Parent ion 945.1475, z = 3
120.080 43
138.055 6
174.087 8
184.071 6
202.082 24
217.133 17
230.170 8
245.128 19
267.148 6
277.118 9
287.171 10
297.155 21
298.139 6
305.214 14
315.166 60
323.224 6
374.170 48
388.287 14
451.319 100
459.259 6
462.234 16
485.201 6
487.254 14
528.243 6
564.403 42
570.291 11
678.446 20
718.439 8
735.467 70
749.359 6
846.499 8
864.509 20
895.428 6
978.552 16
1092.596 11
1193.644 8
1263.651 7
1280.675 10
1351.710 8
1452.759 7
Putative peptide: NSLFFSAQPFEITASTNNEGNLK(+304.21), probability 99%
Mods: a TMTpro tag on K23
Molecular formula: C120[13C]7H194N30[15N]2O41
Monoisotopic mass: 2832.4255 Da
Precursor mass error: -1.7 ppm
Matched intensity: 91%
Bonds covered: 15 of 22
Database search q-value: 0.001
Source protein: Apolipoprotein B-100 (APOB, P04114)
Location: 3035-3057
Protein's organism: Homo sapiens
Precursor neutral mass: 2832.421 Da
Residues the ladder does not order: N1-S2, F5-Q8, P9-I12
Peak assignments:
451.319	y1
564.403	y2
678.446	y3
735.467	y4
864.509	y5
978.552	y6
1092.596	y7
1193.644	y8
1280.675	y9
1351.710	y10
1452.759	y11
202.082	b2
315.166	b3
462.234	b4
895.428	b8
718.439	y4-NH3
846.499	y5-H2O
1263.651	y9-NH3
184.071	b2-H2O
297.155	b3-H2O
298.139	b3-NH3
749.359	b7-H2O
174.087	a2
287.171	a3
217.133	internal-PF-CO
245.128	internal-PF
277.118	internal-FE
374.170	internal-PFE
487.254	internal-PFEI
120.080	Imm-F
305.214	cleaved tag

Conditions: The material is from Homo sapiens. Digest: trypsin. The mass spectrometer used was Orbitrap Exploris 480, with HCD as the fragmentation method.